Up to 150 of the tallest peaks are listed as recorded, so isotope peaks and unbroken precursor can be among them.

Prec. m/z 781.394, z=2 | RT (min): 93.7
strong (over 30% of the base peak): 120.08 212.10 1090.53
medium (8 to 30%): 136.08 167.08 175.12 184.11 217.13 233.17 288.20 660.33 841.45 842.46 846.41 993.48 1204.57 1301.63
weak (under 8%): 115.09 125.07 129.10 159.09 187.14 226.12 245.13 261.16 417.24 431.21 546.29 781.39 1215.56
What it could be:
1. FLPNPFWNEELR (high, 99%)
Modified residues: none | Calculated monoisotopic mass: 1560.7725 Da | Explained intensity: 84% | Bonds covered: 10 of 11 | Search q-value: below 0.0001 | Precursor neutral mass: 1560.773 Da | Stretches of unproven order: F1-L2
Ions assigned:
1090.53: y8
212.10: int. PN
120.08: Imm-F
1301.63: y10
846.41: y6
233.17: a2
184.11: int. PN-CO
175.12: y1
660.33: y5
993.48: y7
1204.57: y9
217.13: int. PF-CO
288.20: y2
159.09: Imm-W
245.13: int. PF
261.16: b2
417.24: y3
546.29: y4
781.39: precursor++
431.21: int. PFW

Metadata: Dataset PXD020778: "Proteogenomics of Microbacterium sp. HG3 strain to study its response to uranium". The material is from Microbacterium sp. Recorded for this sample: strain: HG3. Enzyme: trypsin. The measurements were made on Q Exactive HF.